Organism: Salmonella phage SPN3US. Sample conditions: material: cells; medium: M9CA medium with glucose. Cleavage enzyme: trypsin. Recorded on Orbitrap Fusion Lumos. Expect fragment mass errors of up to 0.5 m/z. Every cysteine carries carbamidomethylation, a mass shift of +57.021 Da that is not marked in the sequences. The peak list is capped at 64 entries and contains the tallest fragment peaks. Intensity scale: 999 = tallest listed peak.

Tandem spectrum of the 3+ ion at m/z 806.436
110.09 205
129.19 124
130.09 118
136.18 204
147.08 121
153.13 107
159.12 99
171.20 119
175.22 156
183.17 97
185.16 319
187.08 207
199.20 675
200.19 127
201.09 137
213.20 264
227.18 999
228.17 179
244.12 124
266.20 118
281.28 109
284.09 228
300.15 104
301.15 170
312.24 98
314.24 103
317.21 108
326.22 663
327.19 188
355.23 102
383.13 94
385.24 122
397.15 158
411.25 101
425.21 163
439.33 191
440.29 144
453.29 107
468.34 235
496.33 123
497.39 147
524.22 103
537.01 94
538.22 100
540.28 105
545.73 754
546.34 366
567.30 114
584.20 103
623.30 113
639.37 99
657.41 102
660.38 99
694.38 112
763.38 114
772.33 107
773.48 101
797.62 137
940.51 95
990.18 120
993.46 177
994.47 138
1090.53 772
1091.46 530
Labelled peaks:
- 147.08: y(1)
- 284.09: y(2)
- 397.15: y(3)
- 468.34: y(4)
- 567.30: y(5)
- 993.46: y(9)
- 497.39: y(9)++
- 1090.53: y(10)
- 545.73: y(10)++
- 940.51: y(18)++
- 990.18: y(19)++
- 227.18: b(2)
- 326.22: b(3)
- 439.33: b(4)
- 639.37: b(6)
- 411.25: a(4)
- 199.20: a(2) or y(3)++
- 110.09: immonium H
- 994.47: y(9) isotope
- 1091.46: y(10) isotope
Interpretation: LLVIVTSTQGEGEPPEEAVALHK (near certain)
Modified residues: none
Share of listed intensity explained: 52%
Backbone bonds with an ion: 12 of 22
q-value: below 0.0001
Observed mass: 2416.286 Da
Stretches of unproven order: S7-E13, P15-A18